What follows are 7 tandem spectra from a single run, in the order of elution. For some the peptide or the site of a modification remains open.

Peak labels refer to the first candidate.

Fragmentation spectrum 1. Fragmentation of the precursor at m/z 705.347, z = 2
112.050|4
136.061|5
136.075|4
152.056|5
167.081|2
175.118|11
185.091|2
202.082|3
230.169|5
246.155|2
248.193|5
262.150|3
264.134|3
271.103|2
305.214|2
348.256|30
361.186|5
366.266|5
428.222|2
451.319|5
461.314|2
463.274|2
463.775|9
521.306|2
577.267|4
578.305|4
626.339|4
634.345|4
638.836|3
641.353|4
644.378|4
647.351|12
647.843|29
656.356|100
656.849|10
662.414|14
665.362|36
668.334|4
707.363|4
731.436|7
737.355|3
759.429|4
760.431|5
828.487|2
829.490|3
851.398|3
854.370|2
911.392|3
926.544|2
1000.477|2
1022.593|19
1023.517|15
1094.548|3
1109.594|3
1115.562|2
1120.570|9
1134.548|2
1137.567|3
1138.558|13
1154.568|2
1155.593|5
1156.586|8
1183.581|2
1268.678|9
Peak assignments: 175.118 (y1), 246.155 (y2), 668.334 (y6), 461.314 (b1), 737.355 (y7-H3PO4), 851.398 (y8-H3PO4), 644.378 (b3-H3PO4), 656.356 (prec-H3PO4²⁺), 305.214 (intact tag)
Potential peptides:
#1 [TMTpro]-RNS[Phospho]SFSTAR [0.95]
Modified residues: a TMTpro tag on the N-terminus and phosphorylation on S3
Theoretical neutral mass: 1408.6785 Da
Bonds covered: 4 of 8

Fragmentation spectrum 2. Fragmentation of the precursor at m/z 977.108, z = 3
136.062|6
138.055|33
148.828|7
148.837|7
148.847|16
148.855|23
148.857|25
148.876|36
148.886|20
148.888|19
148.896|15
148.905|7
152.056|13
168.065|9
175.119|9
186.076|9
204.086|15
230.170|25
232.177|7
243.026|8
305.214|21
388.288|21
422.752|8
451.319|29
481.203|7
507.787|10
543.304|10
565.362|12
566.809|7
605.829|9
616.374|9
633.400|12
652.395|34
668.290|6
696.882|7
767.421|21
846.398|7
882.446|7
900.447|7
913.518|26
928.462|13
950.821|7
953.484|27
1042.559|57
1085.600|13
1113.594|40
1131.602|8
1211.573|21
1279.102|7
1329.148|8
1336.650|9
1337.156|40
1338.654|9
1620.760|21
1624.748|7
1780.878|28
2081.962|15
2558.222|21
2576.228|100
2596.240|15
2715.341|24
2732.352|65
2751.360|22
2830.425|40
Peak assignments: 451.319 (y1), 565.362 (y2), 652.395 (y3), 767.421 (y4), 882.446 (y5), 953.484 (y6), 633.400 (b3), 422.752 (b5²⁺), 1211.573 (b8), 1620.760 (y13-H3PO4), 846.398 (y14-H3PO4²⁺), 616.374 (b3-NH3), 913.518 (b6-H3PO4), 1042.559 (b7-H3PO4), 1113.594 (b8-H3PO4), 605.829 (b9-H3PO4²⁺), 305.214 (intact tag)
Potential peptides:
#1 [TMTpro]-TARPNS[Phospho]EAPLS[Phospho]GSEDADDSNK[TMTpro] [0.55]
#2 [TMTpro]-TARPNS[Phospho]EAPLSGS[Phospho]EDADDSNK[TMTpro] [0.45]
Positional isomers that this scan does not fully resolve.

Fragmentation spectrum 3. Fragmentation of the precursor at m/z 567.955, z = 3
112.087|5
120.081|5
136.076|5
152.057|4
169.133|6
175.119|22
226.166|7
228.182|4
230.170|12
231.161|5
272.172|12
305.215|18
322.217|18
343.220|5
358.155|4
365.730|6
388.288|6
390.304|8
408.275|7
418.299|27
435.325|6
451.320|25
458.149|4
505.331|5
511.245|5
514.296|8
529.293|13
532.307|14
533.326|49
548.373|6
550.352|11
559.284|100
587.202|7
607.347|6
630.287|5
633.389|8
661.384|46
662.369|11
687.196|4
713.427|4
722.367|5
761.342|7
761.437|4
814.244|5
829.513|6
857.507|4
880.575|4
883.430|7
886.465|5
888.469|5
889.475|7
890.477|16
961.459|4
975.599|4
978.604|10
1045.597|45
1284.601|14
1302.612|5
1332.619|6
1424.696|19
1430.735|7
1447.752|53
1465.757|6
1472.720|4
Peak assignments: 175.119 (y1), 559.284 (y5), 761.342 (y7), 961.459 (y9), 231.161 (b1²⁺), 322.217 (b3-H3PO4²⁺), 365.730 (b4-H3PO4²⁺), 1045.597 (b7-H3PO4), 607.347 (b9-H3PO4²⁺), 112.087 (Imm-R-NH3), 305.215 (intact tag)
Potential peptides:
#1 [TMTpro]-RLS[Phospho]SLSDPASER [0.98]
Modified residues: a TMTpro tag on the N-terminus and phosphorylation on S3
Theoretical neutral mass: 1700.8419 Da
Bonds covered: 5 of 11

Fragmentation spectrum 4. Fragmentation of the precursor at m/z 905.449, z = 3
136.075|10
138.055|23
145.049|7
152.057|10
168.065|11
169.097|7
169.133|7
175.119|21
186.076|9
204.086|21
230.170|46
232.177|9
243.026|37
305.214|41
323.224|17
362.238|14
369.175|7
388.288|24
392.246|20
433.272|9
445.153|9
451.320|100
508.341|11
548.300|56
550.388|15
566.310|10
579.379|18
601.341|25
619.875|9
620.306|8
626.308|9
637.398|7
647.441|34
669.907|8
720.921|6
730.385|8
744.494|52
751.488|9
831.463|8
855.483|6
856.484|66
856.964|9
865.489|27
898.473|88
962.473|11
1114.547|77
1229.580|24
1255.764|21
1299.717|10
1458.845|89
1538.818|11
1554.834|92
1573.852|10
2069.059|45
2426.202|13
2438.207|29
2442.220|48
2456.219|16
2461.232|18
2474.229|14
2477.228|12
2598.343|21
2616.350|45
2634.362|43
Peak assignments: 175.119 (y1), 601.341 (y6), 730.385 (y7), 898.473 (y9), 1114.547 (y11), 1229.580 (y12), 392.246 (b1), 566.310 (b3), 548.300 (b3-H2O), 369.175 (PAEA internal), 136.075 (Imm-Y), 305.214 (intact tag)
Potential peptides:
#1 [TMTpro]-SSSPY[Phospho]FK[TMTpro]DSEPAEAGGIQR [0.40]
#2 [TMTpro]-SSS[Phospho]PYFK[TMTpro]DSEPAEAGGIQR [0.40]
#3 [TMTpro]-SS[Phospho]SPYFK[TMTpro]DSEPAEAGGIQR [0.05]
Positional isomers that this scan does not fully resolve.

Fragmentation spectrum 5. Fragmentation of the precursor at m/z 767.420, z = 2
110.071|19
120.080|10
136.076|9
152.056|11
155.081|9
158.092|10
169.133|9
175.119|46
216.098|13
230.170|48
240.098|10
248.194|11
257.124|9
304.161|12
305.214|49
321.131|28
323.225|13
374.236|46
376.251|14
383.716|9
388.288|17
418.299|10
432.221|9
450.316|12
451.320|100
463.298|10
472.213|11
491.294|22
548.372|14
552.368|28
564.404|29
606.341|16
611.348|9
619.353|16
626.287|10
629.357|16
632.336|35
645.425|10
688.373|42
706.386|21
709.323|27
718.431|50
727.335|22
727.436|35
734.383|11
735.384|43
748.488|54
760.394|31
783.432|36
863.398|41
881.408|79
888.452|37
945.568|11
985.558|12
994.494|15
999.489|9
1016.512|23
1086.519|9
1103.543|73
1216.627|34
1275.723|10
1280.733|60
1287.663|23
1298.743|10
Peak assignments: 451.320 (y1), 552.368 (y2), 748.488 (y4), 491.294 (b1), 619.353 (b2), 945.568 (y6-H3PO4), 688.373 (b3-H3PO4), 463.298 (a1), 718.431 (prec-H3PO4²⁺), 305.214 (intact tag)
Potential peptides:
#1 [TMTpro]-WQS[Phospho]PVTK[TMTpro] [0.99]
Modified residues: a TMTpro tag on the N-terminus, phosphorylation on S3 and a TMTpro tag on K7
Theoretical neutral mass: 1532.8249 Da
Bonds covered: 5 of 6

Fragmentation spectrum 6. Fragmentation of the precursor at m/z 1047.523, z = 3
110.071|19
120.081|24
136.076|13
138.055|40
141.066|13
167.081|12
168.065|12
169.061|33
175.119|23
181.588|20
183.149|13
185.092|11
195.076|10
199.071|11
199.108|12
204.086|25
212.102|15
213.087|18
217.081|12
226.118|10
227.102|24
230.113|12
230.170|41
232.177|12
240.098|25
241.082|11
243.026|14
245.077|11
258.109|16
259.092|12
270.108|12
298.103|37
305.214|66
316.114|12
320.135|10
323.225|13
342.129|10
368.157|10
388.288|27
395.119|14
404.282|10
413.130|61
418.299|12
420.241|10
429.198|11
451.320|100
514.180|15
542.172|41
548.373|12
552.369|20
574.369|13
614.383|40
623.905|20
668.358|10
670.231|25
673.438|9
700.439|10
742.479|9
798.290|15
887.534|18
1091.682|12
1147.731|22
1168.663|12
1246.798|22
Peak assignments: 451.320 (y1), 614.383 (y2), 1147.731 (y4), 574.369 (y4²⁺), 1246.798 (y5), 623.905 (y5²⁺), 673.438 (y6²⁺), 887.534 (y10²⁺), 169.061 (b2-H3PO4), 298.103 (b3-H3PO4), 413.130 (b4-H3PO4), 542.172 (b5-H3PO4), 670.231 (b6-H3PO4), 798.290 (b7-H3PO4), 316.114 (AED internal), 429.198 (IAED internal), 136.076 (Imm-Y), 305.214 (intact tag)
Potential peptides:
#1 [Acetyl]-S[Phospho]GEDEQQEQTIAEDLVVTK[TMTpro]YK[TMTpro] [0.99]
Modified residues: acetylation on the N-terminus, phosphorylation on S1, a TMTpro tag on K19 and a TMTpro tag on K21
Theoretical neutral mass: 3139.5459 Da
Bonds covered: 6 of 20

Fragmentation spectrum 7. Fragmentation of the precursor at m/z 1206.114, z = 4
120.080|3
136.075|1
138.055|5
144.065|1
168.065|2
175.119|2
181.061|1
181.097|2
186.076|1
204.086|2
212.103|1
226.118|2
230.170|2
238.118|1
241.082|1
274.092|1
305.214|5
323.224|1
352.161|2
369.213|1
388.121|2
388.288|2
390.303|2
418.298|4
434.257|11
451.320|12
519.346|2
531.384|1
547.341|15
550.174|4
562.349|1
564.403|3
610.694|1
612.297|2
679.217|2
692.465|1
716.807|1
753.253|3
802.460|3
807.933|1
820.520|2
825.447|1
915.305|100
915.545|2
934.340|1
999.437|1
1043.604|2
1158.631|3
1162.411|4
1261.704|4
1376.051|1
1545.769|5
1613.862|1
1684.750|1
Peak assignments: 451.320 (y1), 564.403 (y2), 692.465 (y3), 820.520 (y4), 1261.704 (y9), 434.257 (b1), 547.341 (b2), 802.460 (b5), 915.545 (b6), 1043.604 (b7), 1158.631 (b8), 1545.769 (b12), 519.346 (a2), 369.213 (IPGT internal), 612.297 (PGTLQD internal), 305.214 (intact tag)
Potential peptides:
#1 [TMTpro]-EIPGTLQDGQSDPTVASQQLADLSILEPQGS[Phospho]PSGAEQQIK[TMTpro] [0.50]
#2 [TMTpro]-EIPGTLQDGQSDPTVASQQLADLS[Phospho]ILEPQGSPSGAEQQIK[TMTpro] [0.15]
#3 [TMTpro]-EIPGTLQDGQSDPTVAS[Phospho]QQLADLSILEPQGSPSGAEQQIK[TMTpro] [0.15]
#4 [TMTpro]-EIPGTLQDGQSDPT[Phospho]VASQQLADLSILEPQGSPSGAEQQIK[TMTpro] [0.10]
Positional isomers that this scan does not fully resolve.

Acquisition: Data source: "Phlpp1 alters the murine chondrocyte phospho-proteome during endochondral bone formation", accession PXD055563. Species of origin: Mus musculus. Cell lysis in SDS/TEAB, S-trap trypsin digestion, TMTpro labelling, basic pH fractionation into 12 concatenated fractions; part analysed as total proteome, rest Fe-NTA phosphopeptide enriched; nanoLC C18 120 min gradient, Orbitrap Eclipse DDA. Experimental condition: material: chondrocytes; extract: phosphopeptide enriched (Fe-NTA); fraction: 05. enzyme=trypsin.